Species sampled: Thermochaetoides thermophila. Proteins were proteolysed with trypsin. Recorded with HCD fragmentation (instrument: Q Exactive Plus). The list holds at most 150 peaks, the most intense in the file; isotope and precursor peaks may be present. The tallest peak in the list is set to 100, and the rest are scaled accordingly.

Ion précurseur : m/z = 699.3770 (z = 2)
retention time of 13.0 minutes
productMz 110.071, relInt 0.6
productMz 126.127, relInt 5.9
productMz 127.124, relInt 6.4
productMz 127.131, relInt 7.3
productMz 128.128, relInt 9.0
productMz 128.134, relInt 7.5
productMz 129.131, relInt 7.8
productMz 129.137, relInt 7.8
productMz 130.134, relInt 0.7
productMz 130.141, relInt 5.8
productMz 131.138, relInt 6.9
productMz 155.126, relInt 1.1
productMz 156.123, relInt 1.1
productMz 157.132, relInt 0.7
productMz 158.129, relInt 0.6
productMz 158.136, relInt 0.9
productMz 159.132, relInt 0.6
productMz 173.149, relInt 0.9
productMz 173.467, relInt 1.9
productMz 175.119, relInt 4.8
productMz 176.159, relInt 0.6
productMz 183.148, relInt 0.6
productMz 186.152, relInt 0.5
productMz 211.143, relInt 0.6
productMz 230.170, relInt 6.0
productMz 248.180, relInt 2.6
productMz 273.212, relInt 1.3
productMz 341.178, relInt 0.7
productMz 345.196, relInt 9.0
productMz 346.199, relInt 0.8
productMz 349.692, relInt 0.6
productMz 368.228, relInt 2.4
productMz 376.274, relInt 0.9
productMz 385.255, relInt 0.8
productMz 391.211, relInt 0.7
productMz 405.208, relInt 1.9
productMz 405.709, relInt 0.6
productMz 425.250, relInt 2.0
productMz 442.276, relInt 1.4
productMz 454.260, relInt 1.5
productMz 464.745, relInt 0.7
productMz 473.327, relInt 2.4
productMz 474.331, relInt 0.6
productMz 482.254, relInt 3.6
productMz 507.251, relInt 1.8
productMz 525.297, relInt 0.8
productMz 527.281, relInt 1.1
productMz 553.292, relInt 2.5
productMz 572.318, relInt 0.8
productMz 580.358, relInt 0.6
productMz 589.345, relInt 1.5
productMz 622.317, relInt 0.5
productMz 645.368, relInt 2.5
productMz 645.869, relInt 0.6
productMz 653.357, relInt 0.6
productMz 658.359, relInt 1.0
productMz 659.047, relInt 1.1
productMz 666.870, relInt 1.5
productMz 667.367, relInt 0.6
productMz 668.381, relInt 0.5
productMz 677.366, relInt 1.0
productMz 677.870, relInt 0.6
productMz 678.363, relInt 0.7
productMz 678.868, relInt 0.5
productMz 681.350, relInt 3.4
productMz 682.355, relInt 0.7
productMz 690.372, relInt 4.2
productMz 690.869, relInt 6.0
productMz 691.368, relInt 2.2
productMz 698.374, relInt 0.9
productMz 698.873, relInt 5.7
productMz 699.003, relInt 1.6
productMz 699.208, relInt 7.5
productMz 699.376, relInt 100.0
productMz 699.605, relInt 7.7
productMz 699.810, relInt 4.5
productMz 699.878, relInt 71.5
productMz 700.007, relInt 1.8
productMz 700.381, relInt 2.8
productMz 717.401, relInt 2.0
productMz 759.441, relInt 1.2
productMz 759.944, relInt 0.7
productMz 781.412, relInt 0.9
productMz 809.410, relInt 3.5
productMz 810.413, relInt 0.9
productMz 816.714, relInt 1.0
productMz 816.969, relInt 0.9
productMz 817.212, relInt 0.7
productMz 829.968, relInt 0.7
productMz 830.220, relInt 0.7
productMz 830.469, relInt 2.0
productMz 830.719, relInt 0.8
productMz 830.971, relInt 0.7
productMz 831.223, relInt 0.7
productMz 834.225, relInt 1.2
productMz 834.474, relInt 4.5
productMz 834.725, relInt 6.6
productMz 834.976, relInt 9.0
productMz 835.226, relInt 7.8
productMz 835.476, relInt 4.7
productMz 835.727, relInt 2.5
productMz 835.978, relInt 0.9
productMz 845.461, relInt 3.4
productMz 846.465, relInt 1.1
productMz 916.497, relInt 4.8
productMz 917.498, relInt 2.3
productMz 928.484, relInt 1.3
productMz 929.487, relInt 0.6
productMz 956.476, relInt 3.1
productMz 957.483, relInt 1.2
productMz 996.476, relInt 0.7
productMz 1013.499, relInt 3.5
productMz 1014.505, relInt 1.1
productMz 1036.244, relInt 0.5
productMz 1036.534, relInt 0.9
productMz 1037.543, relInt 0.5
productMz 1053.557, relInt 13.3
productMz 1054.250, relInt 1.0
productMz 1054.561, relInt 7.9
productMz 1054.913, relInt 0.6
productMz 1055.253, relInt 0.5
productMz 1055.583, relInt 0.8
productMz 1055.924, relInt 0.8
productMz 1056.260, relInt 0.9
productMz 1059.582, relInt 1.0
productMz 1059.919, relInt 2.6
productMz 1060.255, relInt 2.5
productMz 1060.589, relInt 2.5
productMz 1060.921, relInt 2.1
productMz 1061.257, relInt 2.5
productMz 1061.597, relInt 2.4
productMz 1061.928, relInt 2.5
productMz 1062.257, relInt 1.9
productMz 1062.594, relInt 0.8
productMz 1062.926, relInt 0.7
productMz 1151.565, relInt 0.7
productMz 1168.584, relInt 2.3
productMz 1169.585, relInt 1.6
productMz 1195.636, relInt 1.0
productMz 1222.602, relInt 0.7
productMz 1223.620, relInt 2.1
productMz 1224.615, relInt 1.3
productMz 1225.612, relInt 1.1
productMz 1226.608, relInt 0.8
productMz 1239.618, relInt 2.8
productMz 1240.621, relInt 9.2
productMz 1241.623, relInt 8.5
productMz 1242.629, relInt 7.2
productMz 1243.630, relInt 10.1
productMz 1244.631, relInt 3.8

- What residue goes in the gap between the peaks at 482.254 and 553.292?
  Gap of 71.038 observed, consistent with residue mass 71.037 for alanine (A).

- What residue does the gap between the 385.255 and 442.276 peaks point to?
  The spacing comes out at 57.021. That corresponds to glycine (G), residue mass 57.021.

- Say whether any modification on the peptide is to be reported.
  Yes, as follows: a TMT 6/10/11-plex tag on the N-terminus.

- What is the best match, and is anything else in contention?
  [TMT6plex]-DHAQQFGPLR
Chance of being right: 0.99

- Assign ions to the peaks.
  immonium H = 110.07 | reporter = 126.13 | reporter = 127.12 | reporter = 127.13 | reporter = 128.13 | reporter = 128.13 | reporter = 129.13 | reporter = 129.14 | reporter = 130.13 | reporter = 130.14 | reporter = 131.14 | y(1) = 175.12 | int PL-CO = 183.15 | int PL = 211.14 | cleaved tag = 230.17 | b(1) = 345.20 | b(1) isotope = 346.20 | y(3)-NH3 = 368.23 | y(3) = 385.26 | b(5)++ = 405.21 | b(5)++ isotope = 405.71 | y(4)-NH3 = 425.25 | y(4) = 442.28 | a(2) = 454.26 | b(2) = 482.25 | b(7)++ = 507.25 | a(3) = 525.30 | y(9)++ = 527.28 | b(3) = 553.29 | y(5)-NH3 = 572.32 | y(5) = 589.35 | a(4) = 653.36 | b(4) = 681.35 | b(4) isotope = 682.36 | p-H2O++ = 690.37 | p-NH3++ = 690.87 | p-NH3++ isotope = 691.37 | p++ = 699.38 | p++ isotope = 699.88 | p++ 2nd isotope = 700.38 | y(6) = 717.40 | a(5) = 781.41 | b(5) = 809.41 | b(5) isotope = 810.41 | y(7) = 845.46 | y(7) isotope = 846.47 | y(8) = 916.50 | y(8) isotope = 917.50 | a(6) = 928.48 | a(6) isotope = 929.49 | b(6) = 956.48 | b(6) isotope = 957.48 | b(7)-NH3 = 996.48 | b(7) = 1013.50 | b(7) isotope = 1014.51 | y(9)-NH3 = 1036.53 | y(9)-NH3 isotope = 1037.54 | y(9) = 1053.56 | y(9) isotope = 1054.56

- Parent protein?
  Alpha-ketoglutarate dehydrogenase subunit 4, mitochondrial (KGD4, P9WES8, Chaetomium thermophilum), residues 62 to 71.